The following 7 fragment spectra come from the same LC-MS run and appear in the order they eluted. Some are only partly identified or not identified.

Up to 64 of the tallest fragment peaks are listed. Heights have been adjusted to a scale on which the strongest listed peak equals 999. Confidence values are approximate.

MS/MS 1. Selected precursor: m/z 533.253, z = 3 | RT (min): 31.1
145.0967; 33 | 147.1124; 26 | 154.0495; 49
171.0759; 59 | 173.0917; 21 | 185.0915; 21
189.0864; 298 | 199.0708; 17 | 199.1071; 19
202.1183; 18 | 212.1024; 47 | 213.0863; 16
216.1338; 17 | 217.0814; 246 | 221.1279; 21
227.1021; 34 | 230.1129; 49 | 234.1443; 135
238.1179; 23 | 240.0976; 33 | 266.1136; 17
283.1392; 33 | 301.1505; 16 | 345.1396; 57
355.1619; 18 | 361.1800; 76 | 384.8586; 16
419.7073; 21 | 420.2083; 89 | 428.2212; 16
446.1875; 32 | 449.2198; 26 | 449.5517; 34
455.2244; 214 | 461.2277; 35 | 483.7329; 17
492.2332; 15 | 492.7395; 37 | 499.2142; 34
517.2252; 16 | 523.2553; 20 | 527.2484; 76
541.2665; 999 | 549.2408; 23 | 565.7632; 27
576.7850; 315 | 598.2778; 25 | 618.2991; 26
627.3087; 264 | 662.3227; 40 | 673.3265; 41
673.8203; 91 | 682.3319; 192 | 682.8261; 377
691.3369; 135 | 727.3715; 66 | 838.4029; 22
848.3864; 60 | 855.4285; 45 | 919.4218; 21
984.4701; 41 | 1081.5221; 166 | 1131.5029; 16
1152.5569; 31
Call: SEQTAPEQH[+57.0215]IGESK
Posterior probability: 70%
Next best: SEQTAPEQHIGE[+57.0215]SK - 5%
Marked peaks (best match):
145.0967; 33 "unassigned" | 147.1124; 26 "y1+" | 154.0495; 49 "unassigned"
171.0759; 59 "unassigned" | 173.0917; 21 "y3-H2O++" | 185.0915; 21 "unassigned"
189.0864; 298 "a2+" | 199.0708; 17 "b2-H2O+" | 199.1071; 19 "internal-PE-CO"
202.1183; 18 "internal-QT-CO" | 212.1024; 47 "internal-QT-H2O" | 213.0863; 16 "unassigned"
216.1338; 17 "y2-H2O+" | 217.0814; 246 "b2+" | 221.1279; 21 "unassigned"
227.1021; 34 "internal-PE" | 230.1129; 49 "internal-QT" | 234.1443; 135 "y2+"
238.1179; 23 "unassigned" | 240.0976; 33 "unassigned" | 266.1136; 17 "unassigned"
283.1392; 33 "internal-QTA-H2O" | 301.1505; 16 "internal-QTA" | 345.1396; 57 "b3+"
355.1619; 18 "internal-PEQ" | 361.1800; 76 "unassigned" | 384.8586; 16 "unassigned"
419.7073; 21 "y7-NH3++" | 420.2083; 89 "y4+" | 428.2212; 16 "y7++"
446.1875; 32 "b4+" | 449.2198; 26 "unassigned" | 449.5517; 34 "unassigned"
455.2244; 214 "unassigned" | 461.2277; 35 "y12+++" | 483.7329; 17 "y8-H2O++"
492.2332; 15 "unassigned" | 492.7395; 37 "y8++" | 499.2142; 34 "b5-H2O+"
517.2252; 16 "b5+" | 523.2553; 20 "unassigned" | 527.2484; 76 "p-H2O+++"
541.2665; 999 "y9++" | 549.2408; 23 "internal-PEQH[+57.0215]" | 565.7632; 27 "unassigned"
576.7850; 315 "y10++" | 598.2778; 25 "unassigned" | 618.2991; 26 "y11-H2O++"
627.3087; 264 "y11++" | 662.3227; 40 "internal-PEQH[+57.0215]I" | 673.3265; 41 "unassigned"
673.8203; 91 "unassigned" | 682.3319; 192 "y12-H2O++" | 682.8261; 377 "y12-NH3++"
691.3369; 135 "y12++" | 727.3715; 66 "y6+" | 838.4029; 22 "y7-NH3+"
848.3864; 60 "unassigned" | 855.4285; 45 "y7+" | 919.4218; 21 "unassigned"
984.4701; 41 "y8+" | 1081.5221; 166 "y9+" | 1131.5029; 16 "unassigned"
1152.5569; 31 "y10+"

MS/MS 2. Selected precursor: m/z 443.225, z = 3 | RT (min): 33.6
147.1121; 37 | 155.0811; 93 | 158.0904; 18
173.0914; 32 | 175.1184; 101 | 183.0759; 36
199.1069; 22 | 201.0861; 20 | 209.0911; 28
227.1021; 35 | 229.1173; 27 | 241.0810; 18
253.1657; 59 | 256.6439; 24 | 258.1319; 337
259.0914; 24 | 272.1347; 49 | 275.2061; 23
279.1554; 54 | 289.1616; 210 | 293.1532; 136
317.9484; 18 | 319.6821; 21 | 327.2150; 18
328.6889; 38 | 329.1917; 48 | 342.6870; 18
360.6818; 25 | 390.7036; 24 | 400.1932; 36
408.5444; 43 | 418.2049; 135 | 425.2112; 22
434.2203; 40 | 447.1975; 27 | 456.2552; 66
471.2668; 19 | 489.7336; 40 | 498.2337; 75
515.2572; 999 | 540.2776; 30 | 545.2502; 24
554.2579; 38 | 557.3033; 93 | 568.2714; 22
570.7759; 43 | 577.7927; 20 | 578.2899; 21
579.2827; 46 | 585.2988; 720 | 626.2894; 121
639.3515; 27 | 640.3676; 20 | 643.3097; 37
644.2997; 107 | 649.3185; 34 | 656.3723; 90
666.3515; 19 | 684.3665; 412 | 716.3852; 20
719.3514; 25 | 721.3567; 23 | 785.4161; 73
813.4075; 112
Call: [+57.0215]-IREEVEPENR
Posterior probability: 85%
Molecular formula: C54H90N18O21 | Matched intensity: 79%
Marked peaks:
147.1121; 37 "unassigned" | 155.0811; 93 "unassigned" | 158.0904; 18 "y1-NH3+"
173.0914; 32 "unassigned" | 175.1184; 101 "y1+" | 183.0759; 36 "unassigned"
199.1069; 22 "internal-EP-CO" | 201.0861; 20 "unassigned" | 209.0911; 28 "internal-EP-H2O"
227.1021; 35 "internal-EP" | 229.1173; 27 "internal-EV" | 241.0810; 18 "internal-EE-H2O"
253.1657; 59 "unassigned" | 256.6439; 24 "unassigned" | 258.1319; 337 "y4++"
259.0914; 24 "internal-EE" | 272.1347; 49 "y2-NH3+" | 275.2061; 23 "unassigned"
279.1554; 54 "unassigned" | 289.1616; 210 "y2+" | 293.1532; 136 "b4++"
317.9484; 18 "unassigned" | 319.6821; 21 "unassigned" | 327.2150; 18 "b2+"
328.6889; 38 "unassigned" | 329.1917; 48 "unassigned" | 342.6870; 18 "b5++"
360.6818; 25 "unassigned" | 390.7036; 24 "unassigned" | 400.1932; 36 "y3-H2O+"
408.5444; 43 "unassigned" | 418.2049; 135 "y3+" | 425.2112; 22 "unassigned"
434.2203; 40 "unassigned" | 447.1975; 27 "unassigned" | 456.2552; 66 "b3+"
471.2668; 19 "unassigned" | 489.7336; 40 "unassigned" | 498.2337; 75 "y4-NH3+"
515.2572; 999 "y4+" | 540.2776; 30 "unassigned" | 545.2502; 24 "unassigned"
554.2579; 38 "unassigned" | 557.3033; 93 "a4+" | 568.2714; 22 "b4-NH3+"
570.7759; 43 "unassigned" | 577.7927; 20 "unassigned" | 578.2899; 21 "unassigned"
579.2827; 46 "y9++" | 585.2988; 720 "b4+" | 626.2894; 121 "y5-H2O+"
639.3515; 27 "unassigned" | 640.3676; 20 "unassigned" | 643.3097; 37 "unassigned"
644.2997; 107 "y5+" | 649.3185; 34 "unassigned" | 656.3723; 90 "a5+"
666.3515; 19 "b5-H2O+" | 684.3665; 412 "b5+" | 716.3852; 20 "unassigned"
719.3514; 25 "unassigned" | 721.3567; 23 "unassigned" | 785.4161; 73 "a6+"
813.4075; 112 "b6+"

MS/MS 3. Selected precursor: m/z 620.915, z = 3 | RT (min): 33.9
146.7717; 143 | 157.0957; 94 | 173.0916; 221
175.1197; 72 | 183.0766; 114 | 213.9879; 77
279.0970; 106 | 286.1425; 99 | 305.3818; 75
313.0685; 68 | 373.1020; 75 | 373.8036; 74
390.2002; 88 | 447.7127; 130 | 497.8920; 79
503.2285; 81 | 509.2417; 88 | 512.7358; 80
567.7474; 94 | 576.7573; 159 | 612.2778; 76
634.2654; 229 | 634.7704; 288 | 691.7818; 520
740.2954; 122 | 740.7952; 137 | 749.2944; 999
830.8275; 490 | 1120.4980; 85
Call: EAYDDDEEDH[+57.0215]PGGAQR
Posterior probability: 65%
Marked peaks:
146.7717; 143 "unassigned" | 157.0957; 94 "unassigned" | 173.0916; 221 "a2+"
175.1197; 72 "y1+" | 183.0766; 114 "b2-H2O+" | 213.9879; 77 "unassigned"
279.0970; 106 "internal-YD" | 286.1425; 99 "unassigned" | 305.3818; 75 "unassigned"
313.0685; 68 "unassigned" | 373.1020; 75 "unassigned" | 373.8036; 74 "unassigned"
390.2002; 88 "y7++" | 447.7127; 130 "y8++" | 497.8920; 79 "unassigned"
503.2285; 81 "y9-H2O++" | 509.2417; 88 "unassigned" | 512.7358; 80 "unassigned"
567.7474; 94 "y10-H2O++" | 576.7573; 159 "y10++" | 612.2778; 76 "unassigned"
634.2654; 229 "y11++" | 634.7704; 288 "y11++ M+1" | 691.7818; 520 "y12++"
740.2954; 122 "y13-H2O++" | 740.7952; 137 "y13-H2O++ M+1" | 749.2944; 999 "y13++"
830.8275; 490 "y14++" | 1120.4980; 85 "unassigned"

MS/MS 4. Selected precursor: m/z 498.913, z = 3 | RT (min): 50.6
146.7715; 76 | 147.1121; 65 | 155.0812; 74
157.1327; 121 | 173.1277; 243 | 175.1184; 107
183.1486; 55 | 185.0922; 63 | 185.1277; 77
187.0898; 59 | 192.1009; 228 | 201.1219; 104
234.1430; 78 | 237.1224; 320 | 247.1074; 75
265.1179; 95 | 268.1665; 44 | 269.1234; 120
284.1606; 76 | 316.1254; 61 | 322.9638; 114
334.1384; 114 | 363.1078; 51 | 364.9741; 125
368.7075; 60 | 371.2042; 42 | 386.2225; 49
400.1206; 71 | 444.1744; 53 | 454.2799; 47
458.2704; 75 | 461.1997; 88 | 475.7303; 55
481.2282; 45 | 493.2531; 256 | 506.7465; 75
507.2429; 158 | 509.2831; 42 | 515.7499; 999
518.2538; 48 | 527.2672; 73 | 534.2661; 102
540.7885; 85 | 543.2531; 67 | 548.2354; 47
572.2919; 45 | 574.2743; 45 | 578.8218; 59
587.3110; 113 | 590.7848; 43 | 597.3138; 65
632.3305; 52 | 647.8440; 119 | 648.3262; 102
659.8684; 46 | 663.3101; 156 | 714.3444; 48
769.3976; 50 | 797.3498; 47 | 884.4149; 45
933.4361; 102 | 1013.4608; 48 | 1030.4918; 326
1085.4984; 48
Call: YTSIPGNVEYHSK
Posterior probability: 99%
Molecular formula: C67H99N17O22 | Matched intensity: 49%
Marked peaks:
146.7715; 76 "unassigned" | 147.1121; 65 "y1+" | 155.0812; 74 "internal-PG"
157.1327; 121 "unassigned" | 173.1277; 243 "internal-SI-CO" | 175.1184; 107 "unassigned"
183.1486; 55 "unassigned" | 185.0922; 63 "unassigned" | 185.1277; 77 "unassigned"
187.0898; 59 "unassigned" | 192.1009; 228 "unassigned" | 201.1219; 104 "internal-SI"
234.1430; 78 "y2+" | 237.1224; 320 "a2+" | 247.1074; 75 "b2-H2O+"
265.1179; 95 "b2+" | 268.1665; 44 "internal-IPG" | 269.1234; 120 "internal-PGN"
284.1606; 76 "unassigned" | 316.1254; 61 "unassigned" | 322.9638; 114 "unassigned"
334.1384; 114 "b3-H2O+" | 363.1078; 51 "unassigned" | 364.9741; 125 "unassigned"
368.7075; 60 "unassigned" | 371.2042; 42 "y3+" | 386.2225; 49 "unassigned"
400.1206; 71 "unassigned" | 444.1744; 53 "unassigned" | 454.2799; 47 "unassigned"
458.2704; 75 "unassigned" | 461.1997; 88 "unassigned" | 475.7303; 55 "unassigned"
481.2282; 45 "unassigned" | 493.2531; 256 "unassigned" | 506.7465; 75 "y9-H2O++"
507.2429; 158 "unassigned" | 509.2831; 42 "unassigned" | 515.7499; 999 "y9++"
518.2538; 48 "unassigned" | 527.2672; 73 "unassigned" | 534.2661; 102 "y4+"
540.7885; 85 "unassigned" | 543.2531; 67 "unassigned" | 548.2354; 47 "unassigned"
572.2919; 45 "y10++" | 574.2743; 45 "unassigned" | 578.8218; 59 "unassigned"
587.3110; 113 "unassigned" | 590.7848; 43 "unassigned" | 597.3138; 65 "unassigned"
632.3305; 52 "unassigned" | 647.8440; 119 "unassigned" | 648.3262; 102 "unassigned"
659.8684; 46 "unassigned" | 663.3101; 156 "y5+" | 714.3444; 48 "unassigned"
769.3976; 50 "unassigned" | 797.3498; 47 "unassigned" | 884.4149; 45 "unassigned"
933.4361; 102 "y8+" | 1013.4608; 48 "y9-NH3+" | 1030.4918; 326 "y9+"
1085.4984; 48 "unassigned"

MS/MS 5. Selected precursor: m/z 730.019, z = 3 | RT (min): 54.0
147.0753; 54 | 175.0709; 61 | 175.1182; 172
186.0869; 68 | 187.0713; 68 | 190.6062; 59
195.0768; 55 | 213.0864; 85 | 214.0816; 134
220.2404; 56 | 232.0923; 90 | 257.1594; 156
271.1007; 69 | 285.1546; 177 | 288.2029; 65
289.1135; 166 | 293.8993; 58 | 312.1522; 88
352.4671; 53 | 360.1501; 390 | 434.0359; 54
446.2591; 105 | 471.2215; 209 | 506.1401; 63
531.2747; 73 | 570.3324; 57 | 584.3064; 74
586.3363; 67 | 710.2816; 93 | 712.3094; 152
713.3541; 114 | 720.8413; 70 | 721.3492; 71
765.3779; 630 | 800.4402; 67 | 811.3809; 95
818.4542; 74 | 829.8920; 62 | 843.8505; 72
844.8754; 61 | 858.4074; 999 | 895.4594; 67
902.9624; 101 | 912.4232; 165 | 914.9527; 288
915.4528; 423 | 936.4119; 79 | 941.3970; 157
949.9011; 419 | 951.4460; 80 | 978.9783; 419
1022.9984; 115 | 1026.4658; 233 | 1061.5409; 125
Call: [+57.0215]-SSGAIGEPSC[+57.0215]SIENRPINSR
Posterior probability: 40%
Marked peaks:
147.0753; 54 "unassigned" | 175.0709; 61 "unassigned" | 175.1182; 172 "y1+"
186.0869; 68 "unassigned" | 187.0713; 68 "internal-GE" | 190.6062; 59 "unassigned"
195.0768; 55 "unassigned" | 213.0864; 85 "unassigned" | 214.0816; 134 "b2-H2O+"
220.2404; 56 "unassigned" | 232.0923; 90 "b2+" | 257.1594; 156 "unassigned"
271.1007; 69 "b3-H2O+" | 285.1546; 177 "y5-NH3++" | 288.2029; 65 "unassigned"
289.1135; 166 "b3+" | 293.8993; 58 "unassigned" | 312.1522; 88 "unassigned"
352.4671; 53 "unassigned" | 360.1501; 390 "b4+" | 434.0359; 54 "unassigned"
446.2591; 105 "unassigned" | 471.2215; 209 "unassigned" | 506.1401; 63 "unassigned"
531.2747; 73 "unassigned" | 570.3324; 57 "unassigned" | 584.3064; 74 "unassigned"
586.3363; 67 "unassigned" | 710.2816; 93 "unassigned" | 712.3094; 152 "unassigned"
713.3541; 114 "unassigned" | 720.8413; 70 "unassigned" | 721.3492; 71 "unassigned"
765.3779; 630 "y13++" | 800.4402; 67 "unassigned" | 811.3809; 95 "unassigned"
818.4542; 74 "unassigned" | 829.8920; 62 "y14++" | 843.8505; 72 "unassigned"
844.8754; 61 "unassigned" | 858.4074; 999 "y15++" | 895.4594; 67 "unassigned"
902.9624; 101 "unassigned" | 912.4232; 165 "unassigned" | 914.9527; 288 "y16++"
915.4528; 423 "y16++ M+1" | 936.4119; 79 "unassigned" | 941.3970; 157 "unassigned"
949.9011; 419 "unassigned" | 951.4460; 80 "unassigned" | 978.9783; 419 "y18++"
1022.9984; 115 "unassigned" | 1026.4658; 233 "unassigned" | 1061.5409; 125 "unassigned"

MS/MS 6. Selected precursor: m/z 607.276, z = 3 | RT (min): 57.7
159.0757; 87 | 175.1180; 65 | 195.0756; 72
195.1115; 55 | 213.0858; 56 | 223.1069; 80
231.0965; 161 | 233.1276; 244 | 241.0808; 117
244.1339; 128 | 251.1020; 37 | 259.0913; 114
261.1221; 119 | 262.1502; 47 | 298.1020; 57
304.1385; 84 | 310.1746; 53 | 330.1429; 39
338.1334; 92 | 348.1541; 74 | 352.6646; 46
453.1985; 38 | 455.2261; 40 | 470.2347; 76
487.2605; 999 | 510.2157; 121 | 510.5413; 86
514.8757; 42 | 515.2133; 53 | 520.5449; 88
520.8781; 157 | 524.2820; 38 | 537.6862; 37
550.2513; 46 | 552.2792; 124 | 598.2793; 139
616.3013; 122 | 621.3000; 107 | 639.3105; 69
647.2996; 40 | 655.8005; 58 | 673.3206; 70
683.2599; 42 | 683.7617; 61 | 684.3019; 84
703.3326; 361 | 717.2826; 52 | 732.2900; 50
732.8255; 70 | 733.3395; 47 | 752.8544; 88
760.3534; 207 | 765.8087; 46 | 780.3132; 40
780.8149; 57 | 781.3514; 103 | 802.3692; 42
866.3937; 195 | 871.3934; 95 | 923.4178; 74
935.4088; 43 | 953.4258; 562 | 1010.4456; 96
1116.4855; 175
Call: [+57.0215]-EEPPPPYSYSEPQSR
Posterior probability: 35%
Next best: EE[+57.0215]PPPPYSYSEPQSR - 10%; E[+57.0215]EPPPPYSYSEPQSR - 10%
Marked peaks (best match):
159.0757; 87 "a1+" | 175.1180; 65 "y1+" | 195.0756; 72 "unassigned"
195.1115; 55 "internal-PP" | 213.0858; 56 "unassigned" | 223.1069; 80 "internal-YS-CO"
231.0965; 161 "unassigned" | 233.1276; 244 "internal-PY-CO" | 241.0808; 117 "unassigned"
244.1339; 128 "y4++" | 251.1020; 37 "internal-YS" | 259.0913; 114 "unassigned"
261.1221; 119 "internal-PY" | 262.1502; 47 "y2+" | 298.1020; 57 "b2-H2O+"
304.1385; 84 "unassigned" | 310.1746; 53 "unassigned" | 330.1429; 39 "internal-PYS-H2O"
338.1334; 92 "internal-SYS" | 348.1541; 74 "internal-PYS" | 352.6646; 46 "unassigned"
453.1985; 38 "unassigned" | 455.2261; 40 "internal-PPPY" | 470.2347; 76 "y4-NH3+"
487.2605; 999 "y4+" | 510.2157; 121 "b4+" | 510.5413; 86 "unassigned"
514.8757; 42 "unassigned" | 515.2133; 53 "unassigned" | 520.5449; 88 "unassigned"
520.8781; 157 "unassigned" | 524.2820; 38 "unassigned" | 537.6862; 37 "unassigned"
550.2513; 46 "unassigned" | 552.2792; 124 "internal-PPPPY" | 598.2793; 139 "unassigned"
616.3013; 122 "y5+" | 621.3000; 107 "unassigned" | 639.3105; 69 "internal-PPPPYS"
647.2996; 40 "unassigned" | 655.8005; 58 "y11++" | 673.3206; 70 "unassigned"
683.2599; 42 "unassigned" | 683.7617; 61 "unassigned" | 684.3019; 84 "unassigned"
703.3326; 361 "y6+" | 717.2826; 52 "unassigned" | 732.2900; 50 "unassigned"
732.8255; 70 "unassigned" | 733.3395; 47 "unassigned" | 752.8544; 88 "y13++"
760.3534; 207 "unassigned" | 765.8087; 46 "unassigned" | 780.3132; 40 "unassigned"
780.8149; 57 "unassigned" | 781.3514; 103 "unassigned" | 802.3692; 42 "unassigned"
866.3937; 195 "y7+" | 871.3934; 95 "unassigned" | 923.4178; 74 "unassigned"
935.4088; 43 "y8-H2O+" | 953.4258; 562 "y8+" | 1010.4456; 96 "unassigned"
1116.4855; 175 "y9+"

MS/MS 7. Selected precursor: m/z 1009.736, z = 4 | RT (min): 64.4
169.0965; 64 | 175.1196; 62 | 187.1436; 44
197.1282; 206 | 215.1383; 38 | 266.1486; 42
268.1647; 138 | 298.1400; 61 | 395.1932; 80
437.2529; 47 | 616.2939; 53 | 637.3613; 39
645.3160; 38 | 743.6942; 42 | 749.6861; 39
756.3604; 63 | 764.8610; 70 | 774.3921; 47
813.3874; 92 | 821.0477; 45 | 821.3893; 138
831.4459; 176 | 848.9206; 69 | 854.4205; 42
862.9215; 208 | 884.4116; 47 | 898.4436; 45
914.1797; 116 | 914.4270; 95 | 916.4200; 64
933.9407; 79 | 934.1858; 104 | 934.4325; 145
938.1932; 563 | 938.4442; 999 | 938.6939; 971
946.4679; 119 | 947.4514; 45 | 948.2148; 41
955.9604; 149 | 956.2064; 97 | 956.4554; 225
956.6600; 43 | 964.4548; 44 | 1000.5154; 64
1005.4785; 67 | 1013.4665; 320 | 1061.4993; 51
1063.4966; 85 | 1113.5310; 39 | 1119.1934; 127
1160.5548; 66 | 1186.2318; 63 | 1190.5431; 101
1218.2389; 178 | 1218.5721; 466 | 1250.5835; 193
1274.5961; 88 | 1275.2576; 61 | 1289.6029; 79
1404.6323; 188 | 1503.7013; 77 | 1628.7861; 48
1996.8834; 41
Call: LTAPPAEPAARPEASAHENVPNSSHVDVEDDGHSIYVR selected as M+1
Posterior probability: 70%
Next best: LTAPPAEPAARPEASAHEN[+0.9840]VPNSSHVDVEDDGHSIYVR - 20%
Marked peaks (best match):
169.0965; 64 "unassigned" | 175.1196; 62 "y1+" | 187.1436; 44 "a2+"
197.1282; 206 "b2-H2O+" | 215.1383; 38 "b2+" | 266.1486; 42 "internal-APP"
268.1647; 138 "b3-H2O+" | 298.1400; 61 "internal-PAE" | 395.1932; 80 "internal-PPAE"
437.2529; 47 "y3+" | 616.2939; 53 "unassigned" | 637.3613; 39 "y5+"
645.3160; 38 "y11++" | 743.6942; 42 "unassigned" | 749.6861; 39 "unassigned"
756.3604; 63 "unassigned" | 764.8610; 70 "unassigned" | 774.3921; 47 "unassigned"
813.3874; 92 "unassigned" | 821.0477; 45 "unassigned" | 821.3893; 138 "unassigned"
831.4459; 176 "y7+" | 848.9206; 69 "unassigned" | 854.4205; 42 "unassigned"
862.9215; 208 "unassigned" | 884.4116; 47 "unassigned" | 898.4436; 45 "unassigned"
914.1797; 116 "unassigned" | 914.4270; 95 "unassigned" | 916.4200; 64 "unassigned"
933.9407; 79 "unassigned" | 934.1858; 104 "unassigned" | 934.4325; 145 "unassigned"
938.1932; 563 "y35++++" | 938.4442; 999 "y35++++ M+1" | 938.6939; 971 "y35++++ M+2"
946.4679; 119 "y8+" | 947.4514; 45 "b19-NH3++" | 948.2148; 41 "unassigned"
955.9604; 149 "b19++" | 956.2064; 97 "unassigned" | 956.4554; 225 "b19++ M+1"
956.6600; 43 "unassigned" | 964.4548; 44 "unassigned" | 1000.5154; 64 "unassigned"
1005.4785; 67 "unassigned" | 1013.4665; 320 "y18++" | 1061.4993; 51 "y9+"
1063.4966; 85 "unassigned" | 1113.5310; 39 "unassigned" | 1119.1934; 127 "y31+++"
1160.5548; 66 "unassigned" | 1186.2318; 63 "unassigned" | 1190.5431; 101 "y10+"
1218.2389; 178 "y34+++" | 1218.5721; 466 "y34+++ M+1" | 1250.5835; 193 "y35+++"
1274.5961; 88 "unassigned" | 1275.2576; 61 "unassigned" | 1289.6029; 79 "y11+"
1404.6323; 188 "y12+" | 1503.7013; 77 "y13+" | 1628.7861; 48 "unassigned"
1996.8834; 41 "unassigned"

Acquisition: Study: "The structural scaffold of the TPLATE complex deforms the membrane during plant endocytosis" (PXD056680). Sample organism: Arabidopsis thaliana. The digest was prepared with trypsin.